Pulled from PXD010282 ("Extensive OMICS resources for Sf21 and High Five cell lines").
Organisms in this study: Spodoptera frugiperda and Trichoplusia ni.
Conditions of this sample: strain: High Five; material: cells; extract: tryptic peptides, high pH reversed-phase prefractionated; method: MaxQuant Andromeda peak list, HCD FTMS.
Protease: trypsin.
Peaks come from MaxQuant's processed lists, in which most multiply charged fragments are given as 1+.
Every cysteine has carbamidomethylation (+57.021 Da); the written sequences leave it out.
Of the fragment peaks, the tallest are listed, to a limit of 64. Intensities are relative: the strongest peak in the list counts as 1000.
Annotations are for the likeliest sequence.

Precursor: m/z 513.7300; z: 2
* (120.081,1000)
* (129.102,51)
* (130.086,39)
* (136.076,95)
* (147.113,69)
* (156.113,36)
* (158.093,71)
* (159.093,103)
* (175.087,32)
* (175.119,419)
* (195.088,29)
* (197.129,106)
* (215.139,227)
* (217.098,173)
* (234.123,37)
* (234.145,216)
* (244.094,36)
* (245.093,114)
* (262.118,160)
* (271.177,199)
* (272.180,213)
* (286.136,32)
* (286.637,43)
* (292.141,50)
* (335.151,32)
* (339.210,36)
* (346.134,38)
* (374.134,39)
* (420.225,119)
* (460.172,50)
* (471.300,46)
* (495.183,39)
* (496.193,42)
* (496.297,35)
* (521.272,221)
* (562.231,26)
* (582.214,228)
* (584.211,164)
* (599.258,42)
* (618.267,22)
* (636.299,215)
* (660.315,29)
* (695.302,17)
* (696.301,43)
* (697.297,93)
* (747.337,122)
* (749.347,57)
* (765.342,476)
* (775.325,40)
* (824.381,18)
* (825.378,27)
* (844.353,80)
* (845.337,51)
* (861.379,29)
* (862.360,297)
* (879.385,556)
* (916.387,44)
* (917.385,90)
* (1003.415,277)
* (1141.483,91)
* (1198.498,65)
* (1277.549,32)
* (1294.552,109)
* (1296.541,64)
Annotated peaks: y1 (147.113) | y2 (234.145) | y3 (420.225) | y4 (521.272) | y5 (636.299) | y6 (765.342) | y7 (879.385) | b2 (262.118) | y1-H2O (129.102) | y1-NH3 (130.086) | y6-H2O (747.337) | y7-H2O (861.379) | y7-NH3 (862.360) | b2-NH3 (245.093) | b3-NH3 (374.134) | a2 (234.123) | int. NE (244.094) | immonium F (120.081) | immonium W (159.093)
Candidate: FNEDTWSK (confident, 99%)
PTMs: none; Monoisotopic mass: 1025.4454 Da; Precursor mass error: +0.0 ppm; Intensity explained: 51%; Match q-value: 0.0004; Order not shown by the fragments: none